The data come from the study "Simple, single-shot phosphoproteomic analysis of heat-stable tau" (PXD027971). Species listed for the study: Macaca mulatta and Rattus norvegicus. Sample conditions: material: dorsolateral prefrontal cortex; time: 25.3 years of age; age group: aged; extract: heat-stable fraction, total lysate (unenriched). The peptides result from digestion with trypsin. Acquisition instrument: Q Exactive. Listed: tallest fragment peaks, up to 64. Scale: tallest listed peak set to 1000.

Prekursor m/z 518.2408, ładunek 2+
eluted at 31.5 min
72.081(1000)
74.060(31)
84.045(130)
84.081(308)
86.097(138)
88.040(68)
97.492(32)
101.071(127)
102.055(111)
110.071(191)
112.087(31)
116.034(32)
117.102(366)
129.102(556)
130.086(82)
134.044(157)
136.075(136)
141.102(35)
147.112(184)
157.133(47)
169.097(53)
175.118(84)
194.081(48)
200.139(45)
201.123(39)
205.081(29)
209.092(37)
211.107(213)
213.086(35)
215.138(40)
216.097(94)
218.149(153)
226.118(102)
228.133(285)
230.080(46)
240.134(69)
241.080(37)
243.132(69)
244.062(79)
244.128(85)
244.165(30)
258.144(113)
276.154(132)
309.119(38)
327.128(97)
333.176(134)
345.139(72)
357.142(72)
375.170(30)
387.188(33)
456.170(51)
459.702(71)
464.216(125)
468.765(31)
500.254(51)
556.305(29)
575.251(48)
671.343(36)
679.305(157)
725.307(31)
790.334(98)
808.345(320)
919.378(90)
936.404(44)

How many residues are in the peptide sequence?
It has 9 residues.

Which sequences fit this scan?
VQESQMDKA - 0.99

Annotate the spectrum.
imm. V 72.08, imm. E-H2O 84.05, imm. K-NH3 84.08, imm. D 88.04, imm. Q 101.07, imm. E 102.06, a2 200.14, y2-NH3 201.12, b2-NH3 211.11, y2 218.15, b2 228.13, internal QES-H2O 327.13, y3 333.18, internal QES 345.14, internal MDK 375.17, y8-H2O 2+ 459.70, y4 464.22, y5-NH3 575.25, y6 679.31, y7-H2O 790.33, y7 808.35, y8-NH3 919.38, y8 936.40

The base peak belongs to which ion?
Ion imm. V is the peak at m/z 72.081: the immonium ion of valine.